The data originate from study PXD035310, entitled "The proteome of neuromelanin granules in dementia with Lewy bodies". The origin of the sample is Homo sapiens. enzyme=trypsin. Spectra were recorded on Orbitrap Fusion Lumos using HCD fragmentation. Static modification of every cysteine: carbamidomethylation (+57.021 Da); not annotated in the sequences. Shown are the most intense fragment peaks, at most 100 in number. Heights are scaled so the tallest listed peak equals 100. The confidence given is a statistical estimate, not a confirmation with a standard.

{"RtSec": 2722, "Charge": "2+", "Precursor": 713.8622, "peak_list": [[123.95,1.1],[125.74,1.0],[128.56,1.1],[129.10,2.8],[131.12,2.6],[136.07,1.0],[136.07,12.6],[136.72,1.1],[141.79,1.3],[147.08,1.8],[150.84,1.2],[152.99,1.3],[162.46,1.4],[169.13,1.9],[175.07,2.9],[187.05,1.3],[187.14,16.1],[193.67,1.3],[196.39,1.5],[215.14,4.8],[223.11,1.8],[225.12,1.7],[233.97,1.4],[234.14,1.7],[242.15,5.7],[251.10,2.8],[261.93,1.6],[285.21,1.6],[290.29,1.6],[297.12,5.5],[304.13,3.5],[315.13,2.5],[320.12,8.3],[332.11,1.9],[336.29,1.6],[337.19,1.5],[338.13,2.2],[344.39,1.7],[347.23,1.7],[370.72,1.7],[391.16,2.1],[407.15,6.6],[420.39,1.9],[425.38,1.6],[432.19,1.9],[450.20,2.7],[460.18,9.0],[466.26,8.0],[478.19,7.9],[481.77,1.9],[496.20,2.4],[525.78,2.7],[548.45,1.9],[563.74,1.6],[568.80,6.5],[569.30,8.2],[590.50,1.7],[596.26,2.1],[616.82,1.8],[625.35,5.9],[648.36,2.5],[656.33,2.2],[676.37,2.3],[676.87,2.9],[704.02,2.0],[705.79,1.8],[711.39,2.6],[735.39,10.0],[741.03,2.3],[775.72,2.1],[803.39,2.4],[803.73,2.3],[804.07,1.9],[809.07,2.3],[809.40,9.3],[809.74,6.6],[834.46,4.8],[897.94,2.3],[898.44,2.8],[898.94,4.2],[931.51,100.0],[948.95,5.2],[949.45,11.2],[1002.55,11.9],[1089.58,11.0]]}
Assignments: 136.07 imm(Y) | 147.08 a2 | 175.07 b2 | 223.11 SY-CO internal | 251.10 SY internal | 320.12 b3-H2O | 338.13 b3 | 407.15 b4-H2O | 466.26 y9++ | 478.19 b5-H2O | 496.20 b5 | 648.36 y6 | 735.39 y7 | 834.46 y8 | 931.51 y9 | 1002.55 y10 | 1089.58 y11
First choice: SSYSAPVSSSLSVR, 0.99
Mods: none
Error: -0.1 ppm
Intensity explained: 49%
Species: Homo sapiens
Neutral mass: 1425.710 Da
Specificity: one end was not made by the enzyme